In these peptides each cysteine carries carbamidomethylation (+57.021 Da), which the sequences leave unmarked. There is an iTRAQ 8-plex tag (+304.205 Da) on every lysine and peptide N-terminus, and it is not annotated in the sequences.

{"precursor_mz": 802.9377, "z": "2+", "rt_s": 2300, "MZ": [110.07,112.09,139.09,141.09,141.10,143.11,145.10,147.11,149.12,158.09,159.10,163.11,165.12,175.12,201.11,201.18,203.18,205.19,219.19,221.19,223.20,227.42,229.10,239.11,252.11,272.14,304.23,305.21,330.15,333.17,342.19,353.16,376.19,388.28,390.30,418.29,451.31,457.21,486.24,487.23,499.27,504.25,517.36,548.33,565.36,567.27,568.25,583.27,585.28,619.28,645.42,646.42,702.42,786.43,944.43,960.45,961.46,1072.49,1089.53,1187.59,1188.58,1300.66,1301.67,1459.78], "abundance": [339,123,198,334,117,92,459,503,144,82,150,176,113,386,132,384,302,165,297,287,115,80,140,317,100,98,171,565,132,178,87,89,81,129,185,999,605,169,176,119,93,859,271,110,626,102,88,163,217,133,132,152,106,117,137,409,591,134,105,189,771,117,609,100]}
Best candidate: IVQPMIDQSNR
Match probability: 0.99
Competing matches: nothing close
Mods: only the fixed ones; Chemical formula: C61[13C]7H117N20[15N]O21S; Precursor error: -3.1 ppm; Share of listed intensity explained: 29%; Bonds covered: 7 of 10; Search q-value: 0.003
Fragment ions:
* 175.12 = y1
* 376.19 = y3
* 504.25 = y4
* 619.28 = y5
* 960.45 = y8
* 1187.59 = y10
* 418.29 = b1
* 517.36 = b2
* 645.42 = b3
* 158.09 = y1-17
* 272.14 = y2-17
* 486.24 = y4-18
* 487.23 = y4-17
* 390.30 = a1
* 342.19 = int(PMI)
* 457.21 = int(PMID)
* 112.09 = immonium R-17

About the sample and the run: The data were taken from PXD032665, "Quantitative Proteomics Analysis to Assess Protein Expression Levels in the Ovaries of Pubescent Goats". The origin of the sample is Capra hircus. Recorded for this sample: strain: Anhui white goat; material: ovary; itraq mix: prepubertal and pubertal ovaries. Digestion was done with trypsin. The instrument used was Q Exactive HF.